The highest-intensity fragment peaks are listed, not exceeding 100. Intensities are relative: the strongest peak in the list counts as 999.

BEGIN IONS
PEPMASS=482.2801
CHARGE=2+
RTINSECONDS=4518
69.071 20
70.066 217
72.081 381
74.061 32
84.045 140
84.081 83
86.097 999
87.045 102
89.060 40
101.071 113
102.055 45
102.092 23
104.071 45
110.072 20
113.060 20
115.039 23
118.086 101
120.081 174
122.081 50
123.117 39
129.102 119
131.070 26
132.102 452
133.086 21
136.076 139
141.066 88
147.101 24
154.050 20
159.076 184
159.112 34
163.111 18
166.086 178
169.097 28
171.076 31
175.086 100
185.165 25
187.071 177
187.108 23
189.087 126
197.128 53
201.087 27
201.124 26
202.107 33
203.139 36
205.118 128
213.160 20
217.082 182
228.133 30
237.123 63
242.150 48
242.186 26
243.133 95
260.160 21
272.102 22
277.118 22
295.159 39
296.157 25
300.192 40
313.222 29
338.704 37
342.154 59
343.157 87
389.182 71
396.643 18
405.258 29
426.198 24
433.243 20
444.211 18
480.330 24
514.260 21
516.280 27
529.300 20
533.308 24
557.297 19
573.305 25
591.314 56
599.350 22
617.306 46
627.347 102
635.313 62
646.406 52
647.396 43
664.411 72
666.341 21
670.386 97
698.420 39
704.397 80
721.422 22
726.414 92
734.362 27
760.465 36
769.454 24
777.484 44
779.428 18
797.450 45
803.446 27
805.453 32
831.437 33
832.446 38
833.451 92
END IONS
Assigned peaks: imm. E-H2O at 84.045; imm. K-NH3 at 84.081; imm. L/I at 86.097; imm. Q at 101.071; imm. E at 102.055; y1 at 132.102; imm. Y at 136.076; a2 at 159.076; b2 at 187.071; y2-H2O at 242.150; y2-NH3 at 243.133; y2 at 260.160; b5 2+ at 296.157; internal KYLQ at 533.308; b5-H2O at 573.305; b5 at 591.314; b6 at 704.397; y6-NH3 at 760.465; y6 at 777.484
Peptide: GEIKYLQL (very strong)
Molecular formula: C45H74N10O13
Precursor mass error: +2.0 ppm
Intensity explained: 39%
Bond coverage: 4 of 7
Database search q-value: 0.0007
From protein: DNA replication licensing factor MCM6 (MCM6, Q14566)
Location: 42-49
Species: Homo sapiens

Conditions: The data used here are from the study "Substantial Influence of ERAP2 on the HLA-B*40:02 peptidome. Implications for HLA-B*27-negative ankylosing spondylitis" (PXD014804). The biological material was derived from Homo sapiens. The sample: strain: HMy2.C1R transfected with HLA-B*40:02; material: B lymphoblastoid cells; extract: HLA class I-bound peptides (W6/32 immunoaffinity, acid elution). No protease step here; the peptides were measured undigested. For these measurements the instrument was Q Exactive and fragmentation was done by HCD.